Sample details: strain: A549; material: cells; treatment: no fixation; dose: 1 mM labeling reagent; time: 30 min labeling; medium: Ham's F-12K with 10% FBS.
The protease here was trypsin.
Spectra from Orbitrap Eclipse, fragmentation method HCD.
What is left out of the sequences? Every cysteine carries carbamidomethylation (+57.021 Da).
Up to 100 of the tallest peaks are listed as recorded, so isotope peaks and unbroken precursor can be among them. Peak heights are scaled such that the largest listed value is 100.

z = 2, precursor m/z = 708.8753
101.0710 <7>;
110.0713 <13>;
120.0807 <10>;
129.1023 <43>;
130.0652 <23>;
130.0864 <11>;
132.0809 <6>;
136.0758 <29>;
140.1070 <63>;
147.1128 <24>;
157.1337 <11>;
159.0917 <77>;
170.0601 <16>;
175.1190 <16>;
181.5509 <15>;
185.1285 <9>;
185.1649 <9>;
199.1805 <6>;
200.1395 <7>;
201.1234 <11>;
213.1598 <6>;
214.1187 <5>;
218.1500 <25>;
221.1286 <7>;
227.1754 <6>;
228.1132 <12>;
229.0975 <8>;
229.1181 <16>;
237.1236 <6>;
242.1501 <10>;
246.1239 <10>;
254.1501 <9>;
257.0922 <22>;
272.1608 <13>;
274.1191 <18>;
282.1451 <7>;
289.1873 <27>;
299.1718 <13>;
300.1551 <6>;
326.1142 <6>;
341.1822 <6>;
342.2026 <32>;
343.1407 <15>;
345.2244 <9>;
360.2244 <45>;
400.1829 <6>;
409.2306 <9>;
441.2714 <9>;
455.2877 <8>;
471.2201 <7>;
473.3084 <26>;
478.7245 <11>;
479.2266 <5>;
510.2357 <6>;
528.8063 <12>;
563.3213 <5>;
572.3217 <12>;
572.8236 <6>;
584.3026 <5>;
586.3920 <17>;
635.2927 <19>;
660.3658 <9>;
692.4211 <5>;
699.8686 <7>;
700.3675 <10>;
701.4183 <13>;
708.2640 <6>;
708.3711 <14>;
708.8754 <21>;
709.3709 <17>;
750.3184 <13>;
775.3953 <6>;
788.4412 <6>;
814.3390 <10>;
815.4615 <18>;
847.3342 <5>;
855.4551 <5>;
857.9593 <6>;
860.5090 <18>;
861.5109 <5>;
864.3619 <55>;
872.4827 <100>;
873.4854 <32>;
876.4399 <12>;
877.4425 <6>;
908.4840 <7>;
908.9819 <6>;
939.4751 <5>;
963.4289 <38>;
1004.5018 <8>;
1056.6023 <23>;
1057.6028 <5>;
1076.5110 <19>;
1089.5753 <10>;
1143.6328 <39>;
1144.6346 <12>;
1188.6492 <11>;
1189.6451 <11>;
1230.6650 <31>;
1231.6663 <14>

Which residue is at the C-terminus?
K, that is, lysine.

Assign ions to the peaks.
147.1128	y1 +K
218.1500	y2 +A
289.1873	y3 +A
360.2244	y4 +A
473.3084	y5 +I
586.3920	y6 +I
701.4183	y7 +D
815.4615	y8 +N
872.4827	y9 +G
1056.6023	y10 +K[+56.0262]
528.8063	y10++
1143.6328	y11 +S
572.3217	y11++
1230.6650	y12 +S
274.1191	b2 +WS
129.1023	y1-H2O
130.0864	y1-NH3
200.1395	y2-H2O
201.1234	y2-NH3
272.1608	y3-NH3
855.4551	y9-NH3
563.3213	y11-H2O++
343.1407	b3-H2O
814.3390	b7-NH3
246.1239	a2
699.8686	prec-H2O++
700.3675	prec-NH3++
708.8754	prec++
157.1337	internal IA-CO
185.1285	internal IA
199.1805	internal II-CO
214.1187	internal AAA
227.1754	internal II
229.1181	internal DI
242.1501	internal K[+56.0262]G
342.2026	internal DII
400.1829	internal GNDI
471.2201	internal K[+56.0262]GND
159.0917	W immonium
572.8236	y11++ isotope
709.3709	prec++ isotope
873.4854	y9 isotope
1057.6028	y10 isotope
1144.6346	y11 isotope
1231.6663	y12 isotope

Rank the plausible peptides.
WSSK[+56.0262]GNDIIAAAK (90%)

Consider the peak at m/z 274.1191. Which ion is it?
Ion b2 is the peak at m/z 274.1191: the first 2 residues (WS), charge 1+.

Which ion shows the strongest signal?
The peak at m/z 872.4827 belongs to y9, i.e. the last 9 residues (GNDIIAAAK), charge 1+.

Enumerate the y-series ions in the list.
y1, y2, y3, y4, y5, y6, y7, y8, y9, y10, y11 and y12.

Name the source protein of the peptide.
Vinculin (VCL, P18206, Homo sapiens), residues 980 to 992.